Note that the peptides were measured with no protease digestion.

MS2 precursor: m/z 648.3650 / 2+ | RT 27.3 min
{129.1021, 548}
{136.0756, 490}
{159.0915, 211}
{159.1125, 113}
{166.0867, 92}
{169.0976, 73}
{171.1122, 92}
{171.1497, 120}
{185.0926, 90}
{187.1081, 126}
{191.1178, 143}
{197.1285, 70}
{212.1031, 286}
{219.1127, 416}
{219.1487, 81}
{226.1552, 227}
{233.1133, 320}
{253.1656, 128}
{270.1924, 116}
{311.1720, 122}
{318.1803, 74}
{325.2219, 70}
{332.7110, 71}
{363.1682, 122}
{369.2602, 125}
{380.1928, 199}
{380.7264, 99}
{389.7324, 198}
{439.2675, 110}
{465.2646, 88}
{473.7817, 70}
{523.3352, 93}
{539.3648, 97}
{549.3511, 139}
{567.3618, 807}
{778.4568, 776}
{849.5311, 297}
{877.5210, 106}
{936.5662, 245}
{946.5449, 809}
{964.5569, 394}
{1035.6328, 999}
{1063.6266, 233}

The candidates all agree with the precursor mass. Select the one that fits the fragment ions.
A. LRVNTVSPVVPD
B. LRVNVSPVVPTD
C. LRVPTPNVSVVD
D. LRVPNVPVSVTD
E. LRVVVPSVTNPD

C fits best. Count the b and y ions that match: 2 for A, 2 for B, 11 for C, 2 for D and 2 for E.

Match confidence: 90%
Labelled peaks:
internal-VS-CO: 159.1125
internal-VS-H2O: 169.0976
internal-VS: 187.1081
internal-VP: 197.1285
internal-PN: 212.1031
y2: 233.1133
b2-NH3: 253.1656
b2: 270.1924
internal-PNV: 311.1720
b6++: 332.7110
b3: 369.2602
b7-H2O++: 380.7264
b7++: 389.7324
b8++: 439.2675
b9-H2O++: 473.7817
a5: 539.3648
b5-H2O: 549.3511
b5: 567.3618
b7: 778.4568
a8: 849.5311
b8: 877.5210
a9: 936.5662
b9-H2O: 946.5449
b9: 964.5569
a10: 1035.6328
b10: 1063.6266